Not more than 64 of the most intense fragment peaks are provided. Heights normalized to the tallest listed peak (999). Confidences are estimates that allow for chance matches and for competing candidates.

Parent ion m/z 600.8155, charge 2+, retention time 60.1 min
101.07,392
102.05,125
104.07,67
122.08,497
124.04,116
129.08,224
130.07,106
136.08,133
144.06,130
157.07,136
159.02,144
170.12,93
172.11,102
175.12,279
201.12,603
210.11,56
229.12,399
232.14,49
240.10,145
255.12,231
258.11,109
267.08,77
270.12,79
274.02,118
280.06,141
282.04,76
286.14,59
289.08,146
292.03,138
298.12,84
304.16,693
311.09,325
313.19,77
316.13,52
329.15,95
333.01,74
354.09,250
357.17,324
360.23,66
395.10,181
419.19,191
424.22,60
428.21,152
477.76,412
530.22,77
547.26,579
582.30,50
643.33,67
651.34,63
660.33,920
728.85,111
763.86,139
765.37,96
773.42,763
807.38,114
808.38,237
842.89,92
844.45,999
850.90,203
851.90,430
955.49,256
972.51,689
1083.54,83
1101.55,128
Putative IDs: {"VEQALLQDER": "confident, 99%"}
Theoretical neutral mass: 1199.6146 Da
Intensity explained: 55%
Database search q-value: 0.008
Neutral mass: 1199.616 Da
Cleavage: one end was not made by the enzyme
Order taken from the database: L6-Q7
Fragment annotation:
101.07,392 immonium Q
102.05,125 immonium E
104.07,67 unknown
122.08,497 unknown
124.04,116 unknown
129.08,224 unknown
130.07,106 unknown
136.08,133 unknown
144.06,130 unknown
157.07,136 unknown
159.02,144 unknown
170.12,93 unknown
172.11,102 unknown
175.12,279 y1
201.12,603 a2
210.11,56 unknown
229.12,399 b2
232.14,49 unknown
240.10,145 EQ-H2O internal
255.12,231 unknown
258.11,109 EQ internal
267.08,77 unknown
270.12,79 unknown
274.02,118 unknown
280.06,141 unknown
282.04,76 unknown
286.14,59 unknown
289.08,146 unknown
292.03,138 unknown
298.12,84 unknown
304.16,693 y2
311.09,325 unknown
313.19,77 QAL internal
316.13,52 unknown
329.15,95 unknown
333.01,74 unknown
354.09,250 unknown
357.17,324 b3
360.23,66 unknown
395.10,181 unknown
419.19,191 y3
424.22,60 unknown
428.21,152 b4
477.76,412 y8-H2O++
530.22,77 y4-NH3
547.26,579 unknown
582.30,50 unknown
643.33,67 unknown
651.34,63 unknown
660.33,920 y5
728.85,111 unknown
763.86,139 unknown
765.37,96 unknown
773.42,763 y6
807.38,114 unknown
808.38,237 unknown
842.89,92 unknown
844.45,999 y7
850.90,203 unknown
851.90,430 unknown
955.49,256 y8-NH3
972.51,689 y8
1083.54,83 y9-H2O
1101.55,128 y9

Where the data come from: The material is from Arabidopsis thaliana. The study uses GFP-trap immunoprecipitation followed by mass spectrometry to define the subunit composition of Arabidopsis SWI/SNF complexes built around the BRM ATPase. Baits include BRM-GFP, BRD1-GFP, BDH2-GFP and SWP73B-YFP, and BRM-GFP pull-downs are repeated in brd double and triple mutant backgrounds, with and without proteasome inhibition by MG132. 14-day-old seedlings grown in liquid half-strength MS; GFP-Trap agarose immunoprecipitation, on-bead trypsin digestion; Evosep One with EV-106 C18 column, 88 min gradient, Orbitrap Exploris 480, data-dependent acquisition with HCD fragmentation. Recorded for this sample: strain: Col-0; extract: GFP-Trap immunoprecipitate, on-bead tryptic digest. Proteins were proteolysed with trypsin. The experiment used Orbitrap Exploris 480 as its mass spectrometer.